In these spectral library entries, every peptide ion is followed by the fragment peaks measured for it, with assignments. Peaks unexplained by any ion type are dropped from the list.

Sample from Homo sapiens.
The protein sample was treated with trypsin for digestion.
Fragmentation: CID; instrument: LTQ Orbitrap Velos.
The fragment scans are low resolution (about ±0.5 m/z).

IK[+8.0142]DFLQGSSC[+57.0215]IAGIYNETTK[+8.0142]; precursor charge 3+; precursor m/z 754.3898
512.26 0.13 <b4>
600.27 0.25 <y5>
625.47 0.10 <b5>
664.96 0.09 <b12^2+>
684.32 0.12 <b13-H2O^2+>
693.34 0.11 <b13^2+>
763.40 0.37 <y6>
764.36 0.09 <y6 isotope>
810.46 0.07 <b7>
876.44 0.17 <y7>
877.46 0.10 <y7 isotope>
933.41 1.00 <y8>
934.49 0.48 <y8 isotope>
994.49 0.21 <b18-H2O^2+>
1004.43 0.58 <y9>
1005.46 0.27 <y9 isotope>
1144.45 0.07 <b10>
1257.60 0.07 <b11>
1258.52 0.06 <b11 isotope>
Assignment confidence: confident

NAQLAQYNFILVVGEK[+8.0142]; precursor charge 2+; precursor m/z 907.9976
314.21 0.14 <b3>
341.26 0.26 <y3>
427.31 0.12 <b4>
440.27 0.30 <y4>
441.23 0.11 <y4 isotope>
481.23 0.11 <b5-NH3>
498.31 0.16 <b5>
539.25 0.22 <y5>
609.30 0.13 <b6-NH3>
626.43 0.06 <b6>
652.40 0.27 <y6>
653.37 0.13 <y6 isotope>
695.11 0.10 <y12^2+>
765.57 0.16 <y7>
766.49 0.07 <y7 isotope>
771.37 0.55 <b7-H2O>
789.35 0.12 <b7>
1026.54 0.60 <y9>
1027.57 0.32 <y9 isotope>
1033.42 0.14 <b9-NH3>
1034.56 0.06 <b9-NH3 isotope>
1050.45 0.08 <b9>
1163.62 0.07 <b10>
1189.63 0.71 <y10>
1190.63 0.45 <y10 isotope>
1317.66 0.55 <y11>
1318.65 0.39 <y11 isotope>
1358.64 0.08 <b12-NH3>
1375.59 0.14 <b12>
1388.67 1.00 <y12>
1389.67 0.59 <y12 isotope>
1474.78 0.16 <b13>
1475.78 0.12 <b13 isotope>
1501.75 0.28 <y13>
1502.77 0.25 <y13 isotope>
Assignment confidence: confident

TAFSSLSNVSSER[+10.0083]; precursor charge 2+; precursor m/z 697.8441
401.32 0.13 <y3>
488.24 0.54 <y4>
489.10 0.08 <y4 isotope>
569.34 0.06 <y5-H2O>
587.24 0.16 <y5>
589.31 0.13 <b6-H2O>
590.28 0.07 <b6-H2O isotope>
607.47 0.11 <b6>
611.99 0.21 <y11^2+>
647.43 0.06 <y12^2+>
770.37 0.06 <y7-H2O>
788.38 1.00 <y7>
789.27 0.30 <y7 isotope>
884.56 0.06 <y8-NH3>
901.51 0.32 <y8>
902.51 0.15 <y8 isotope>
988.48 0.32 <y9>
989.54 0.08 <y9 isotope>
994.53 0.08 <b10>
1075.42 0.33 <y10>
1076.51 0.09 <y10 isotope>
1222.61 0.07 <y11>
Assignment confidence: confident

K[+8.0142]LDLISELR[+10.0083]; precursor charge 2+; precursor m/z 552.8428
185.08 0.04 <y1>
232.16 0.05 <b2-H2O>
250.23 0.04 <b2>
298.25 0.40 <y2>
347.25 0.14 <b3-H2O>
365.28 0.11 <b3>
460.35 0.11 <b4-H2O>
478.36 0.10 <b4>
514.19 0.46 <y4>
515.19 0.12 <y4 isotope>
573.34 0.04 <b5-H2O>
591.33 0.12 <b5>
592.36 0.05 <b5 isotope>
609.36 0.05 <y5-H2O>
627.34 0.49 <y5>
628.34 0.18 <y5 isotope>
740.40 0.44 <y6>
741.46 0.12 <y6 isotope>
807.46 0.20 <b7>
808.44 0.08 <b7 isotope>
855.46 1.00 <y7>
856.44 0.43 <y7 isotope>
968.53 0.57 <y8>
969.51 0.28 <y8 isotope>
Assignment confidence: confident